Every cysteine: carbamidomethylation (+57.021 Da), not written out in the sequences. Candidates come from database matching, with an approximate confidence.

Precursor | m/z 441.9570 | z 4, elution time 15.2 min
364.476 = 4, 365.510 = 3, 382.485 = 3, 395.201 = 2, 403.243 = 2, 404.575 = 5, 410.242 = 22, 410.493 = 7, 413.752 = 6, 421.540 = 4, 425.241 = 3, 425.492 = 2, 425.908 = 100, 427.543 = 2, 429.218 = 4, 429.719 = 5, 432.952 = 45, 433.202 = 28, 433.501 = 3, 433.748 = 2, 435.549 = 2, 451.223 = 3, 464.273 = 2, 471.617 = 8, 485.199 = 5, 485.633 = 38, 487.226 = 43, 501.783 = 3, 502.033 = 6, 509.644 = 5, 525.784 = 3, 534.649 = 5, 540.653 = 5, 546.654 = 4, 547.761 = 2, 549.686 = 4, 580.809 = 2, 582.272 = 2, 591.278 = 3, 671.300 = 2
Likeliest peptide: no reliable match

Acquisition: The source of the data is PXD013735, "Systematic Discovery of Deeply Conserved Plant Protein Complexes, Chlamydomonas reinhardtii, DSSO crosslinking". Sampled organism(s): Chlamydomonas reinhardtii. Sample details: run type: fraction series; strain: UTEX 90; material: whole-cell native extract; treatment: DSSO crosslinking (0.5 mM, 1 hour); extract: size exclusion chromatography fraction of native extract; fraction: SEC fraction 14. Digestion: chymotrypsin. MS2 spectra: CID, acquired on Orbitrap Fusion Lumos.